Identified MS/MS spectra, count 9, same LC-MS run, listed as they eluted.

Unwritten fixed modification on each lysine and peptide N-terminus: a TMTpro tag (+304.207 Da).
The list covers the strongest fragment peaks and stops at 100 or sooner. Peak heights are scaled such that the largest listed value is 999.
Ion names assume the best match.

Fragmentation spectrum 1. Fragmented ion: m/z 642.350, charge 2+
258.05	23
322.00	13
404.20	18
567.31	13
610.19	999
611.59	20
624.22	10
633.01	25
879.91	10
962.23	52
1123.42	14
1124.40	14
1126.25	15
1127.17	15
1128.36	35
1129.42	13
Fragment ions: 322.00: y2, 962.23: b6
Possible sequences:
1. VQTSIEM(ox)R (prob. 90%)
PTMs: oxidation on M7; Elemental formula: C47[13C]7H95N13[15N]2O18S; Theoretical neutral mass: 1282.6876 Da; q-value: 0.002; Residues the ladder does not order: V1-E6, M7-R8

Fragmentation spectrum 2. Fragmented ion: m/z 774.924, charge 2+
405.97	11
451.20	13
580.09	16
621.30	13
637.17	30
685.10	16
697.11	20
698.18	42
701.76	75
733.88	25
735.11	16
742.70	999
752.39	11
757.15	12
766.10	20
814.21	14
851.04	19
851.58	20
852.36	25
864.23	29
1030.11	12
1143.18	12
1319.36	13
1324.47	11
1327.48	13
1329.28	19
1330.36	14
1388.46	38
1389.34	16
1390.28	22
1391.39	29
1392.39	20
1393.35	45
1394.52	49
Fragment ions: 864.23: b5
Possible sequences:
1. TLSEESM(ox)K (prob. 90%)
PTMs: oxidation on M7; Elemental formula: C53[13C]14H115N11[15N]4O23S; Theoretical neutral mass: 1547.8362 Da; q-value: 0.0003; Residues the ladder does not order: T1-E5, S6-K8

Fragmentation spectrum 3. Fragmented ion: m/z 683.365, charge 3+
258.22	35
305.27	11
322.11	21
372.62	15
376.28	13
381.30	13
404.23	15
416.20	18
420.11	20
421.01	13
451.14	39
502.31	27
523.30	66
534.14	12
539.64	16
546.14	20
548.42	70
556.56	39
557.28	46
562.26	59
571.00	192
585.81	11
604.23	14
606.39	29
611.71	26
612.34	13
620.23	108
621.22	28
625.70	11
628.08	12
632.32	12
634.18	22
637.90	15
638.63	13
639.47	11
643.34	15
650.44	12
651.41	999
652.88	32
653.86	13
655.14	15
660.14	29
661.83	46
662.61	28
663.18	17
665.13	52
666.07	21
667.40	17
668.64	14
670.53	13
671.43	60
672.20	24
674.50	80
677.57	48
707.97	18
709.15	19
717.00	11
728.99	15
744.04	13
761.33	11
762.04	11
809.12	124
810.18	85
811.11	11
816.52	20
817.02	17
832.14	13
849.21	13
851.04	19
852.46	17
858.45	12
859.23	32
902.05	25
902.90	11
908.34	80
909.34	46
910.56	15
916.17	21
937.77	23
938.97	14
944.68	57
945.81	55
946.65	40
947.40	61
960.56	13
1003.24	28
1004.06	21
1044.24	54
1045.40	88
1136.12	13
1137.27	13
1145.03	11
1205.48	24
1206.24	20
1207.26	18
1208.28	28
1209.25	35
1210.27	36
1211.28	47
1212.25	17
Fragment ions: 502.31: b8²⁺, 523.30: y9²⁺, 546.14: b3, 571.00: b9²⁺, 620.23: b10²⁺, 660.14: b4, 809.12: y7, 902.05: b15²⁺, 908.34: y8, 909.34: y8 isotope, 1045.40: y9
Possible sequences:
1. AGLNTANGHVTYEAVAR (prob. 99%)
PTMs: only the fixed ones; Elemental formula: C82[13C]7H143N25[15N]2O28; Theoretical neutral mass: 2047.0771 Da; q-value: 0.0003; Residues the ladder does not order: A1-L3, T5-G8, T11-V15, A16-R17

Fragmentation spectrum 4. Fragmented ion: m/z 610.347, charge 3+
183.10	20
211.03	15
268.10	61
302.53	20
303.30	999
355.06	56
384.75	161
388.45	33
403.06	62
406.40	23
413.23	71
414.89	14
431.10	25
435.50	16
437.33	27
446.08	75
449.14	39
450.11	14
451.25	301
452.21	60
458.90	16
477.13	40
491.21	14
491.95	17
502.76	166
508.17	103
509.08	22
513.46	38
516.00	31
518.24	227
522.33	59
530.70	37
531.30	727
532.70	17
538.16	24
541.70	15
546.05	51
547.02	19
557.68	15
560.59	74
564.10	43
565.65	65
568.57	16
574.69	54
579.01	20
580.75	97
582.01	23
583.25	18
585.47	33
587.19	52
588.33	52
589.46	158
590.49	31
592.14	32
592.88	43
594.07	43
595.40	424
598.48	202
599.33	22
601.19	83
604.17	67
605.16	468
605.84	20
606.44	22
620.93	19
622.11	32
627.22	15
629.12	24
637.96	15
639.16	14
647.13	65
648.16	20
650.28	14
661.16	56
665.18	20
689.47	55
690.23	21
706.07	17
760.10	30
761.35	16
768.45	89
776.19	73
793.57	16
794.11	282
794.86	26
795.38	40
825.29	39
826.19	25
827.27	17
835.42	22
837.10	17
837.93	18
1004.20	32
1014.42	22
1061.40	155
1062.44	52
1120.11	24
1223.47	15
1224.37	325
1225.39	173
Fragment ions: 303.30: y3²⁺, 384.75: y4²⁺, 449.14: a2, 451.25: y1, 452.21: y1 isotope, 477.13: b2, 502.76: b7²⁺, 508.17: y2, 509.08: y2 isotope, 518.24: y7²⁺, 531.30: b8²⁺, 564.10: b3, 587.19: y3-H2O, 605.16: y3, 665.18: b4, 768.45: y4, 794.11: b5, 825.29: y5, 826.19: y5 isotope, 1061.40: b8, 1062.44: b8 isotope, 1224.37: b9, 1225.39: b9 isotope
Possible sequences:
1. TASTEPLGYPGK (prob. 99%)
PTMs: only the fixed ones; Elemental formula: C70[13C]14H135N15[15N]4O25; Theoretical neutral mass: 1828.0228 Da; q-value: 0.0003; Residues the ladder does not order: T1-A2, P6-L7

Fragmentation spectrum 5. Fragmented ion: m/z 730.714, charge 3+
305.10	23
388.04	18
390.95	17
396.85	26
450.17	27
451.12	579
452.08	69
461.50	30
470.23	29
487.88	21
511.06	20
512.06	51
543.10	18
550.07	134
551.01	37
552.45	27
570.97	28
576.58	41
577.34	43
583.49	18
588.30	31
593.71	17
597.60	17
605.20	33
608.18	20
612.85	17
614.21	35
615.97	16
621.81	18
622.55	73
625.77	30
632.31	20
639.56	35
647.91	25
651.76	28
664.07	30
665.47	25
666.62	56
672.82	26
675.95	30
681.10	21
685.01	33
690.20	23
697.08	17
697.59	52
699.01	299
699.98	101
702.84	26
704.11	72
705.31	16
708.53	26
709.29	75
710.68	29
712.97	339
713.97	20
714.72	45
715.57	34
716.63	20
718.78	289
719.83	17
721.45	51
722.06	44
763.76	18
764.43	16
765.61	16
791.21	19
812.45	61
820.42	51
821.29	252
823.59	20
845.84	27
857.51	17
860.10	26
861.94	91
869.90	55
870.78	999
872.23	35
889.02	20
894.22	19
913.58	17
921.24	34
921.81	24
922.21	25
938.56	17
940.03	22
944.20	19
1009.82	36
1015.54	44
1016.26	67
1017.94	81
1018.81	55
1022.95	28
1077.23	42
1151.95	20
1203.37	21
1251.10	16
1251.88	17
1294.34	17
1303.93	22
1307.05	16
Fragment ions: 451.12: y1, 452.08: y1 isotope, 550.07: y2, 551.01: y2 isotope, 821.29: b11²⁺, 870.78: b12²⁺
Possible sequences:
1. QENFAEEVM(ox)NQVK (prob. 90%)
PTMs: oxidation on M9; Elemental formula: C82[13C]14H154N20[15N]4O31S; Theoretical neutral mass: 2189.1284 Da; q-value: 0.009; Residues the ladder does not order: Q1-Q11

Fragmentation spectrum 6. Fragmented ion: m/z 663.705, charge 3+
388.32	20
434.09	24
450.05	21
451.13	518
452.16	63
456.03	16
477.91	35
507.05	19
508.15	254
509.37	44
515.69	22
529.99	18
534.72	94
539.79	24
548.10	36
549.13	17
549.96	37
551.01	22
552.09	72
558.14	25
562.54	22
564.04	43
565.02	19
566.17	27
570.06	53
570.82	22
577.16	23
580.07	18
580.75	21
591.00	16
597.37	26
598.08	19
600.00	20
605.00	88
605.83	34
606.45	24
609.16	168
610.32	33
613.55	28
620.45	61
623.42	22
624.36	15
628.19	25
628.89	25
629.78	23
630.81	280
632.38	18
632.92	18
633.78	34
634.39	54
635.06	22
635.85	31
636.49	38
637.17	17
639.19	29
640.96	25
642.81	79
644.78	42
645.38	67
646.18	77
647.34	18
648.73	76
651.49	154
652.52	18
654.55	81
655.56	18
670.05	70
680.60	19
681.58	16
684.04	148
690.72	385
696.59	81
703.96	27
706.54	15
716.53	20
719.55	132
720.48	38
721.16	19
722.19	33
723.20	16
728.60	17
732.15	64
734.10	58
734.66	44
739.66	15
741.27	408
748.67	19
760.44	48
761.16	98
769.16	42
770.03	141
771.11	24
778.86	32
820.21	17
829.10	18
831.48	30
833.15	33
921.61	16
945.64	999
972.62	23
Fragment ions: 451.13: y1, 452.16: y1 isotope, 508.15: y2, 534.72: b6²⁺, 548.10: b2, 549.13: b2 isotope, 609.16: y3, 610.32: y3 isotope, 690.72: b9²⁺, 741.27: b10²⁺, 770.03: b11²⁺
Possible sequences:
1. ENM(ox)M(ox)LLAQLTGK (prob. 99%)
PTMs: oxidation on M3 and oxidation on M4; Elemental formula: C73[13C]14H151N17[15N]4O26S2; Theoretical neutral mass: 1988.0932 Da; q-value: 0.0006; Residues the ladder does not order: E1-N2, M3-L6, A7-L9

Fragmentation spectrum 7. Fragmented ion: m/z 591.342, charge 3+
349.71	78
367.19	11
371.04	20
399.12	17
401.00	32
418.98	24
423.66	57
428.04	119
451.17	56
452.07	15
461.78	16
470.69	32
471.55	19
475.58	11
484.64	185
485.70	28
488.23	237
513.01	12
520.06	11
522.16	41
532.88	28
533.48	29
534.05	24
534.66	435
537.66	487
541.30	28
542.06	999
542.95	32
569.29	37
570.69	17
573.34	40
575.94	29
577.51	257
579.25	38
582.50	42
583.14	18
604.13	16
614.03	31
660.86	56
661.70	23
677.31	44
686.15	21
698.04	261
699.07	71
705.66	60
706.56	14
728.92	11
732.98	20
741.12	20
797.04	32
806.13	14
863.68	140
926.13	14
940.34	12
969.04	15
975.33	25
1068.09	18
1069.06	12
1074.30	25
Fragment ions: 349.71: y6²⁺, 401.00: y3, 488.23: b6²⁺, 537.66: b7²⁺, 577.51: b8-H2O²⁺ or b8-NH3²⁺, 686.15: b10²⁺, 698.04: y6, 699.07: y6 isotope, 975.33: b6, 1074.30: b7
Possible sequences:
1. SIEVIEVPSIPER (prob. 90%)
PTMs: only the fixed ones; Elemental formula: C73[13C]7H135N17[15N]2O25; Theoretical neutral mass: 1771.0052 Da; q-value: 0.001; Residues the ladder does not order: S1-E6, P8-I10, P11-R13

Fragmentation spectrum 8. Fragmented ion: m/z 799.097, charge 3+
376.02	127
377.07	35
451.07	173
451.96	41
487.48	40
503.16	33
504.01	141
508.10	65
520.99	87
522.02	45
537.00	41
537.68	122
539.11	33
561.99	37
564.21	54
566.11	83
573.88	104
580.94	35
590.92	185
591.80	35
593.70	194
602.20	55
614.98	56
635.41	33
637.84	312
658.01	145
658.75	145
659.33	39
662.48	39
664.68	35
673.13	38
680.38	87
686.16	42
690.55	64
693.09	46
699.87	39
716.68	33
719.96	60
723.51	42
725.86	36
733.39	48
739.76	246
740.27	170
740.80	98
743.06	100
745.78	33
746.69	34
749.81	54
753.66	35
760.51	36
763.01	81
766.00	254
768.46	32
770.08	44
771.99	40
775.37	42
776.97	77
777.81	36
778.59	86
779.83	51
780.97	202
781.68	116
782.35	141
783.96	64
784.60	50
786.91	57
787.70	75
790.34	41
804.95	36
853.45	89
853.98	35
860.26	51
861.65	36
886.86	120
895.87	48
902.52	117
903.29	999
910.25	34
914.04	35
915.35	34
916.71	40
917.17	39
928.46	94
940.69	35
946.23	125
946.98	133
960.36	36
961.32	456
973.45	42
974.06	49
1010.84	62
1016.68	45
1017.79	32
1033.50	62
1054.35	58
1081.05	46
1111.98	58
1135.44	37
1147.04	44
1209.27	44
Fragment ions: 376.02: y3, 377.07: y3 isotope, 503.16: b2, 504.01: y4, 590.92: y5, 591.80: y5 isotope, 593.70: b9²⁺, 602.20: b3, 658.75: b10²⁺, 739.76: b11²⁺, 853.45: b13²⁺, 903.29: b14²⁺, 946.23: b15²⁺, 946.98: y17²⁺
Possible sequences:
1. TPVVSVEGLEYINVSQSNR (prob. 90%)
PTMs: only the fixed ones; Elemental formula: C98[13C]7H172N26[15N]2O35; Theoretical neutral mass: 2394.2715 Da; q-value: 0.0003; Source protein: Probable portal protein (3.1, B6V2N4); Residues the ladder does not order: T1-P2, V4-L9, I12-N13, S17-R19

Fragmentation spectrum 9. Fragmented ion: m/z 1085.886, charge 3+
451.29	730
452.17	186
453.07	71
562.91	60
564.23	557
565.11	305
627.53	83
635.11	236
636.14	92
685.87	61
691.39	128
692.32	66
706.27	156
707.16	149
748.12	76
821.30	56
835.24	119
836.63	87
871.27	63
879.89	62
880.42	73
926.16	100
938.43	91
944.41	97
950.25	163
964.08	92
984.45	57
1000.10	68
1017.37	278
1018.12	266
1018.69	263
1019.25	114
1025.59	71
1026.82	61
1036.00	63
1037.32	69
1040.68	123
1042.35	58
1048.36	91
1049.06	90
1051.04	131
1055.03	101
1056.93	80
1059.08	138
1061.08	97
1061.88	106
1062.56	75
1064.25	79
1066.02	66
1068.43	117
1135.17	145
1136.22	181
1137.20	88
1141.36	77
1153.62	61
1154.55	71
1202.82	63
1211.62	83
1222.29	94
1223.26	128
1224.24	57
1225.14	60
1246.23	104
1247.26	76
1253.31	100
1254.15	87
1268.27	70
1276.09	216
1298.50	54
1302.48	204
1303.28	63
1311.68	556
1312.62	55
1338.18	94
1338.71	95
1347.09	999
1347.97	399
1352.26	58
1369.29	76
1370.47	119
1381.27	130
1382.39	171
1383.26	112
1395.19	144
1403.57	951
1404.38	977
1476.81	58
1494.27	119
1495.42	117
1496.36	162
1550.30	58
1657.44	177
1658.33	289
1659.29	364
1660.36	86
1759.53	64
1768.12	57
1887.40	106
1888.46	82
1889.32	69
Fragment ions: 451.29: y1, 452.17: y1 isotope, 564.23: y2, 635.11: y3, 636.14: y3 isotope, 706.27: y4, 821.30: b4, 835.24: y5, 879.89: b12²⁺, 950.25: y6, 1017.37: b14²⁺, 1059.08: y16²⁺, 1061.08: b15²⁺, 1135.17: y8, 1153.62: b17²⁺, 1222.29: y9, 1347.09: b21²⁺ or y21-NH3²⁺, 1369.29: y10, 1381.27: b9, 1403.57: b22²⁺, 1657.44: b11
Possible sequences:
1. LQM(ox)QGM(ox)NLELYTQFSGQDEAALK (prob. 99%)
PTMs: oxidation on M3 and oxidation on M6; Elemental formula: C129[13C]14H229N31[15N]4O46S2; Theoretical neutral mass: 3254.6448 Da; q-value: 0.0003; Residues the ladder does not order: L1-Q4, G5-N7, L8-E9, L10-Y11, G16-Q17

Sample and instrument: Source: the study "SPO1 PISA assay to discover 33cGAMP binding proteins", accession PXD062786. The biological source of the sample is Bacillus phage SPO1. Infected lysate plus ligand (200 µM) heated 48–58 °C; soluble fraction reduced, alkylated, precipitated, trypsin/LysC digested, TMTpro 16-plex labelled, pooled, high-pH fractionated (6); Orbitrap Eclipse with FAIMS, 180-min nanoLC, SPS-MS3 quantification. Sample conditions: material: phage-infected cell lysate; extract: soluble protein after heat treatment (PISA); multiplexed conditions: buffer control, 3′3′-cGAMP 200 µM, 3′3′-cGG 200 µM; heat gradient 48–58 °C. The protease used was trypsin. Precursors were fragmented using CID; instrument: Orbitrap Eclipse. Low-resolution MS/MS; allow 0.5 m/z on fragment masses.